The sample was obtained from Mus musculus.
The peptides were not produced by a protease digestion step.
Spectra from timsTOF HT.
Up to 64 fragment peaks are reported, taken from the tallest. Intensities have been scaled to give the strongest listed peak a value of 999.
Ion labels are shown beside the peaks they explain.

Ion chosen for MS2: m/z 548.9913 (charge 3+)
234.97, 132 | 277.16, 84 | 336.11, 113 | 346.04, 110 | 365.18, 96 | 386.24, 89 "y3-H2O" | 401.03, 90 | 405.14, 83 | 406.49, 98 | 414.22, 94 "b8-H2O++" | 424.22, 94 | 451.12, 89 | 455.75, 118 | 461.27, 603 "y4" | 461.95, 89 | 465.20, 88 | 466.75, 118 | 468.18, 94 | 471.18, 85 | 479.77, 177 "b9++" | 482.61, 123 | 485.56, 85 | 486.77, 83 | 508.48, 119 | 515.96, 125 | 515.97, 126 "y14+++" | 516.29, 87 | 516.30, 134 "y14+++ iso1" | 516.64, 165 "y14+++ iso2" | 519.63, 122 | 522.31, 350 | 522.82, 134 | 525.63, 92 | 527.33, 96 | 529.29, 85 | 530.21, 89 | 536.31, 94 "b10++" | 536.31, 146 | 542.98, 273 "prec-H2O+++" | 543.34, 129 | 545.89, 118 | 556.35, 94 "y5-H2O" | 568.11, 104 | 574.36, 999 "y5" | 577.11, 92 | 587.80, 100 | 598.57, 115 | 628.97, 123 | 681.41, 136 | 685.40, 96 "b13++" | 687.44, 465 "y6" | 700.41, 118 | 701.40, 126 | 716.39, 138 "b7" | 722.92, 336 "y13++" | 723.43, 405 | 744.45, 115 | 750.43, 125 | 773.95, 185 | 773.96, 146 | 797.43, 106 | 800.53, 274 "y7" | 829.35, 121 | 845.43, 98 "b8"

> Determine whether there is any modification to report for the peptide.
No, none to report.

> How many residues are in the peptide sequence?
Its length is 15 residues.

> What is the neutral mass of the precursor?
1643.952 Da, which is the difference m/z − 1.00728 multiplied by 3.

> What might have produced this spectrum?
  VTSKGDKELLIGKEK 99%